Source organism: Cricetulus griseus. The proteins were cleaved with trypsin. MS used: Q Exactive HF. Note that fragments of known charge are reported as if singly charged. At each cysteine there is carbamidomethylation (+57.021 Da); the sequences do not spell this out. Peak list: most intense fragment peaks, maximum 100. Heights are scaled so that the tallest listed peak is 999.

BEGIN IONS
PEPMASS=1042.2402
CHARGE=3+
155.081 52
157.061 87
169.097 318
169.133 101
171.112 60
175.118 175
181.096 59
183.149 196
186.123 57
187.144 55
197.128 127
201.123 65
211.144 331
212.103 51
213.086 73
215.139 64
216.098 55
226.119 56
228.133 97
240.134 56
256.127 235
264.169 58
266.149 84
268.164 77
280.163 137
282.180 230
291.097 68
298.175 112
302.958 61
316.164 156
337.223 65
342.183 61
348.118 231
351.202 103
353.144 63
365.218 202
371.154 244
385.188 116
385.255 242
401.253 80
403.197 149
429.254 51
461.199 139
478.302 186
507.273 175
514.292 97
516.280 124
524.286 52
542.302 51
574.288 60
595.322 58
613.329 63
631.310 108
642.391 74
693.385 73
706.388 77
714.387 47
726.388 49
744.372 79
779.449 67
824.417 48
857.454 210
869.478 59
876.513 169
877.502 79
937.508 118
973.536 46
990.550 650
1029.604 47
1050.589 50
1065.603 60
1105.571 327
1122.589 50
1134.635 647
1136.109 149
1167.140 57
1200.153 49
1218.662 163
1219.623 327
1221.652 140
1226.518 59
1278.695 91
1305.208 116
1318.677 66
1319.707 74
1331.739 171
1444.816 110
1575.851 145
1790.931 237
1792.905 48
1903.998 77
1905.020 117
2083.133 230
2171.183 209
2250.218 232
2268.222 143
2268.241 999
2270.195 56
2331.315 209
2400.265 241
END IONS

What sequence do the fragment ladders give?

The precursor is at m/z 1042.2402, its charge is 3+, and its neutral mass is 3123.699 Da.

y series, read from the C-terminus, beginning at water plus a proton (19.018):
y1 175.118: +156.100 = R
y3 385.255: +210.137 = a gap that may be L/I + P (this step gives no order)
y4 514.292: +129.037 = E
y5 642.391: +128.099 = K
y6 779.449: +137.058 = H
y7 876.513: +97.064 = P
y8 990.550: +114.037 = N
y9 1105.571: +115.021 = D
y10 1218.662: +113.091 = L/I
y11 1331.739: +113.077 = L/I
y12 1444.816: +113.077 = L/I
y13 1575.851: +131.035 = M
y15 1790.931: +215.080 = a gap that may be N + T, or Q + S (this step gives no order)
y(n) 2171.183: +380.252 = unidentified residues
y(n) 2268.241: +97.058 = P
From: last y ion; to: whole peptide (MH+); difference: 856.47 = unidentified residues

From the N-terminus, the b series, with one proton (1.007) as its origin:
b2 211.144: +210.137 = a gap that may be L/I + P (this step gives no order)
b3 282.180: +71.036 = A
b4 429.254: +147.074 = F
b5 516.280: +87.026 = S
b6 613.329: +97.049 = P
b8 857.454: +244.125 = a gap that may be F + P, or L/I + M (this step gives no order)
b(n) 1122.589: +265.135 = a gap that may be H + K, or H + Q (this step gives no order)
b(n) 1221.652: +99.063 = V

Between the cleavages of b 1122.589 and y 2171.183, by the precursor mass: 168.06 = unidentified residues
Between the cleavages of b 1221.652 and y 1790.931, by the precursor mass: 113.13 = L/I

Result: <gap 210.137>AFSP<gap 244.125>P<gap 168.06>VL<gap 215.080>MLLLDNPHKE<gap 210.137>R, incomplete where a mass is shown. Mass does not tell L from I, so L stands for either.

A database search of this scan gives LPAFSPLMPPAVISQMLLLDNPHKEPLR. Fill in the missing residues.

210.137 = LP (calculated 210.137)
244.125 = LM (calculated 244.125)
168.06 = PA (calculated 168.090)
215.080 = SQ (calculated 215.091)
210.137 = PL (calculated 210.137)
The peptide's calculated mass is 3123.698 Da.

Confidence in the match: confident, 99%
What each peak is:
2268.241	y20
990.550	y8
1134.635	y20++
211.144	b2
1105.571	y9
169.097	int. PA
385.255	y3
1790.931	y15
2250.218	y20-H2O
282.180	b3
857.454	b8
2171.183	y19
365.218	int. PPAV
183.149	a2
478.302	int. PPAVI
175.118	y1
1331.739	y11
876.513	y7
1218.662	y10
316.164	int. PAF
403.197	int. PAFS
1575.851	y13
1221.652	b12
280.163	int. SPL-H2O
516.280	b5
1305.208	y23++
298.175	int. SPL
1444.816	y12
514.292	y4
266.149	int. PPA
401.253	a4
268.164	int. PAV
642.391	y5
779.449	y6
201.123	int. IS
613.329	b6
342.183	int. PLM
171.112	int. AV
595.322	b6-H2O
264.169	b3-H2O
216.098	int. SQ
429.254	b4
212.103	int. NP
1122.589	b11
1200.153	y21++
973.536	y8-NH3